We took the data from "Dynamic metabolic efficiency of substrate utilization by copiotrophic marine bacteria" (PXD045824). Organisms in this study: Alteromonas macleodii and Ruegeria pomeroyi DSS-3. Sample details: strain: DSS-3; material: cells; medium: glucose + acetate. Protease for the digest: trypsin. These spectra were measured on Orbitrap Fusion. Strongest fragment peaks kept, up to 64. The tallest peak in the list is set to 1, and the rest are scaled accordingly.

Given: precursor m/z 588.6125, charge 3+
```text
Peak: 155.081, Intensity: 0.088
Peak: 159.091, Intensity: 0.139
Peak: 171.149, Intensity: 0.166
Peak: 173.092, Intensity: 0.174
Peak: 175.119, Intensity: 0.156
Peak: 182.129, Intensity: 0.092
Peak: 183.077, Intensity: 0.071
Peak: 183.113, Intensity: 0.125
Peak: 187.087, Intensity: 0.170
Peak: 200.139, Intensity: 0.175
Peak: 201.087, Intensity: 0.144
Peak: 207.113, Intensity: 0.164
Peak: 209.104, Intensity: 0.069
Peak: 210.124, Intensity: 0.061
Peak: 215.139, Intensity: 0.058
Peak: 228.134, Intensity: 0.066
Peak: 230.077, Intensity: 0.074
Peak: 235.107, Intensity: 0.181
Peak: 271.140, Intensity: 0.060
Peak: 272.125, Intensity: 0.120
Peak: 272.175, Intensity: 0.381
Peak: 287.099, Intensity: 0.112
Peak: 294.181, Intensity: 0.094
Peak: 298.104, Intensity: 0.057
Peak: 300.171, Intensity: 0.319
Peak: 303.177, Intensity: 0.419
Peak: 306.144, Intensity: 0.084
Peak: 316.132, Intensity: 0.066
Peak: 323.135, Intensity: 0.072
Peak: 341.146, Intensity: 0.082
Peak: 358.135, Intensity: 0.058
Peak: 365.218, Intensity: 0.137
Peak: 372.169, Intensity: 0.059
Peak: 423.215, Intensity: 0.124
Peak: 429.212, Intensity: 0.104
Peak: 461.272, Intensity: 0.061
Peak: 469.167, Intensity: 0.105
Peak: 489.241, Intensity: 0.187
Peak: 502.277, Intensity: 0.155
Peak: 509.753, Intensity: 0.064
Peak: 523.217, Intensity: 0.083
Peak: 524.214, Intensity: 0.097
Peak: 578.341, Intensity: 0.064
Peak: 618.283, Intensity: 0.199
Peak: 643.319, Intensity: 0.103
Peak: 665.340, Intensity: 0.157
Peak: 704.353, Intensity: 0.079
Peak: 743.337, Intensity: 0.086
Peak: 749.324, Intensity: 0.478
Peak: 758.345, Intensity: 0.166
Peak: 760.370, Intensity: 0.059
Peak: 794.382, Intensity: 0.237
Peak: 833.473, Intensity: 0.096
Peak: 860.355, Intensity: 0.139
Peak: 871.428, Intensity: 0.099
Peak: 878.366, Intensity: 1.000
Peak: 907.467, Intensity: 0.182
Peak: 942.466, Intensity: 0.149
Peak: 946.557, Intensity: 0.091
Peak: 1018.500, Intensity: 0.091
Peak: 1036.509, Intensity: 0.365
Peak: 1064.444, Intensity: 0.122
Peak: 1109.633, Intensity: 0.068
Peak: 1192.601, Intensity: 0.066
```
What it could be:
#1 AAEADNGVEIEYHAFK, probability 0.98
Mods: none
Explained intensity: 19%
Cleavages seen: 9 of 15
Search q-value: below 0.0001
Source protein: Putrescine-binding periplasmic protein (potF, Q5LMU3)
Residues: 246-261
Residues the ladder does not order: A1-E3, A4-N6, G7-V8, F15-K16
Peak labels:
* 1036.509 = y8
* 794.382 = y6
* 907.467 = y7
* 665.340 = y5
* 502.277 = y4
* 365.218 = y3
* 183.113 = y3^2+
* 272.125 = b3
* 294.181 = y2
* 1018.500 = y8-H2O
* 1192.601 = y10
* 509.753 = y8-H2O^2+
Probable co-eluting peptide: YAAIDYAAYR (2+), giving y1 175.119, b2 235.107, b3 306.144, y5 643.319, y6 758.345, y7 871.428, y8 942.466